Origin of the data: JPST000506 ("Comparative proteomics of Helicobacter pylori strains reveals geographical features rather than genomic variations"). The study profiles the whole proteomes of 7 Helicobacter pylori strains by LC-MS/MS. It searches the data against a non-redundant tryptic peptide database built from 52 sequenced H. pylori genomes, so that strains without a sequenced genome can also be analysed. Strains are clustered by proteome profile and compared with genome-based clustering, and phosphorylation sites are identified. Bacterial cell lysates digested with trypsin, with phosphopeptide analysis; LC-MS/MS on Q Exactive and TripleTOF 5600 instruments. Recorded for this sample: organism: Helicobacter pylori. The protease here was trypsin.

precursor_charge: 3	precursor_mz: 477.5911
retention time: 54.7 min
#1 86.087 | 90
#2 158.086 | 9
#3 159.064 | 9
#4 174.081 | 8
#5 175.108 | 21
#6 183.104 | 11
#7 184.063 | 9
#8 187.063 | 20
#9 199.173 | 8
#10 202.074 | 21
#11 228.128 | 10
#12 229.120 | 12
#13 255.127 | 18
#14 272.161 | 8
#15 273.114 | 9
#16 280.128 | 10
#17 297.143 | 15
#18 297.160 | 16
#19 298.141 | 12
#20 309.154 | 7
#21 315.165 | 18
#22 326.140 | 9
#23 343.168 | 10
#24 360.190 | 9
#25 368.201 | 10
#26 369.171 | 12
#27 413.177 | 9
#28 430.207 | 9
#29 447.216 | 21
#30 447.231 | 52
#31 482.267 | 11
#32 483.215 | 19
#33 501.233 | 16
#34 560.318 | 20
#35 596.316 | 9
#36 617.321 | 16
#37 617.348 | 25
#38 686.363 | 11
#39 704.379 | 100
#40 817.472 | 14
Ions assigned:
* 360.190 = y3 +NAR
* 447.231 = y4 +S
* 560.318 = y5 +I
* 617.348 = y6 +G
* 704.379 = y7 +S
* 817.472 = y8 +I
* 501.233 = b5
* 229.120 = y2-NH3
* 343.168 = y3-NH3
* 430.207 = y4-NH3
* 686.363 = y7-H2O
* 483.215 = b5-H2O
* 596.316 = b6-H2O
* 272.161 = a3
* 297.160 = LNS-H2O internal
* 315.165 = LNS internal
Proposed peptides:
  DALNSLISGISNAR (99%)
Mods: none; Chemical formula: C59H103N19O22; Calculated mass: 1429.7525 Da; Precursor error: -0.7 ppm; Explained intensity: 48%; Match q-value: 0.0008